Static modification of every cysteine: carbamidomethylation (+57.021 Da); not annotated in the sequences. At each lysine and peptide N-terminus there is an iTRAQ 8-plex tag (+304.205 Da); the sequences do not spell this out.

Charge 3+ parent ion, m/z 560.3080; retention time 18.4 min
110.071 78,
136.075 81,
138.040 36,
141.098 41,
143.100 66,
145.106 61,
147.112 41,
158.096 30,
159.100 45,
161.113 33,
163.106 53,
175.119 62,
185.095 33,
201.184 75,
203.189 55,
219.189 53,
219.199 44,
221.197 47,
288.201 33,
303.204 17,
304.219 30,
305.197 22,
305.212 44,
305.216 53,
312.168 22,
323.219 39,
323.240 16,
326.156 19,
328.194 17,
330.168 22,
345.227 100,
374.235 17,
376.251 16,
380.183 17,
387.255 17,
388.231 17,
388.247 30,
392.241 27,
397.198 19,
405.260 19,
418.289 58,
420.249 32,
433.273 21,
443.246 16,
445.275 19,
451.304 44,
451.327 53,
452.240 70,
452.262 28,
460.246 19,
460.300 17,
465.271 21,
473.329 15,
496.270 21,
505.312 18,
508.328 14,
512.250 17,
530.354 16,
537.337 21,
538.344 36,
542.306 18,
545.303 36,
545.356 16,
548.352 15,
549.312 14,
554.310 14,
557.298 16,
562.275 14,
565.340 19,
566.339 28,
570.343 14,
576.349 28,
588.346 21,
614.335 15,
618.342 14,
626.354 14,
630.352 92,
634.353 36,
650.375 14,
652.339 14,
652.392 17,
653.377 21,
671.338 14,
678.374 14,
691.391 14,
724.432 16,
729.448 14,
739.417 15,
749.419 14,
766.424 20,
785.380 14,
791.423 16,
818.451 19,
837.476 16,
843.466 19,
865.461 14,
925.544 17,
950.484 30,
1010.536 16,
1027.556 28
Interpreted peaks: 175.119 -> y1; 345.227 -> y3; 460.246 -> y4; 630.352 -> y6; 843.466 -> y8; 1027.556 -> y10; 614.335 -> y12++; 452.240 -> b1; 565.340 -> b2; 749.419 -> b4; 950.484 -> b6; 328.194 -> y3-NH3; 1010.536 -> y10-NH3; 634.353 -> b3-H2O; 818.451 -> b5-H2O; 537.337 -> a2; 554.310 -> p-H2O+++; 305.212 -> tag ion
Proposed sequence: M[Oxidation]ISPSNVAVDIGR - 99%
Molecular formula: C64[13C]7H123N20[15N]O23S
Theoretical neutral mass: 1677.9027 Da
Matched intensity: 22%
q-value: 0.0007
Observed mass: 1677.902 Da

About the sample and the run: Species sampled: Arachis hypogaea. Experimental condition: run type: fraction series; material: shell; extract: high-pH reversed-phase peptide fraction; itraq channels: mixed treatment conditions. Enzyme used for proteolysis: trypsin. Note that the instrument was TripleTOF 5600.